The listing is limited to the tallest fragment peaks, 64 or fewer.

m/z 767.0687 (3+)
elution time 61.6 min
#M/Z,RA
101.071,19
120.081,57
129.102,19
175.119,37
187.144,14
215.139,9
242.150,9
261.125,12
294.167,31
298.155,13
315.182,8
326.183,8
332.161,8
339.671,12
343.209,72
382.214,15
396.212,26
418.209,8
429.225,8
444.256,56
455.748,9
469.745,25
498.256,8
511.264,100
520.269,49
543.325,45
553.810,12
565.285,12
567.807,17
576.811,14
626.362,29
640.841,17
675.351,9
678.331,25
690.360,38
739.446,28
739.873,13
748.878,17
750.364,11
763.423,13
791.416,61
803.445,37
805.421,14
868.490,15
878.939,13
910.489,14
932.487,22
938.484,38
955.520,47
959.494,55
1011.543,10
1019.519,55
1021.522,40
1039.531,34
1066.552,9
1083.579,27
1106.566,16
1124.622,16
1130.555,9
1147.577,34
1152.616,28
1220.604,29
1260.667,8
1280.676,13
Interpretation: RHPETGLFTLQSELM[Oxidation]VTPAR
Match probability: 0.99
Other contenders: none found
Precursor mass error: +2.3 ppm; Intensity explained: 83%; Bonds covered: 14 of 19; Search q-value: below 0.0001; Species: Homo sapiens; Measured neutral mass: 2298.184 Da; Order not shown by the fragments: R1-H2, P3-G6, P18-A19
Identified fragments: b9-H2O(2+) (511.26) | y3 (343.21) | b7 (791.42) | imm. F (120.08) | y4 (444.26) | y9 (1019.52) | y9-CH4SO (955.52) | y5 (543.33) | b9-H2O (1021.52) | y6 (690.36) | b8 (938.48) | y7 (803.45) | y1 (175.12) | b9 (1039.53) | y10 (1147.58) | b2 (294.17) | y6-CH4SO (626.36) | b10 (1152.62) | y7-CH4SO (739.45) | y10-CH4SO (1083.58) | b7(2+) (396.21) | b6 (678.33) | b8(2+) (469.75) | y8 (932.49) | imm. Q (101.07) | b10-H2O(2+) (567.81) | b11(2+) (640.84) | b13(2+) (748.88) | a10 (1124.62) | y8-CH4SO (868.49) | a8 (910.49) | TL-CO internal (187.14) | b14(2+) (805.42) | b10(2+) (576.81) | a7 (763.42) | b11 (1280.68) | b13-H2O(2+) (739.87) | b15(2+) (878.94) | y10-H2O(2+) (565.29) | LM[Oxidation] internal (261.13) | b6(2+) (339.67) | a9 (1011.54) | b12-H2O(2+) (675.35) | LQ internal (242.15) | TL internal (215.14) | y10-NH3 (1130.56) | y3-NH3 (326.18) | PETGL internal (498.26) | y11 (1260.67)

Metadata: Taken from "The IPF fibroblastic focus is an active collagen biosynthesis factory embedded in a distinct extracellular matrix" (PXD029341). In terms of species, the sample is from Homo sapiens. Laser capture microdissection coupled proteomics of lung tissue regions from idiopathic pulmonary fibrosis (IPF) specimens: fibroblastic focus, mature scar and adjacent alveoli, compared with alveoli from non-fibrotic controls. The study asks how protein composition differs between these spatial regions. Sample details: material: lung tissue, laser capture microdissected; clinical group: non-fibrotic control. Proteins were cut into peptides with trypsin. Peptides were fragmented with HCD and the spectra were recorded on Q Exactive HF.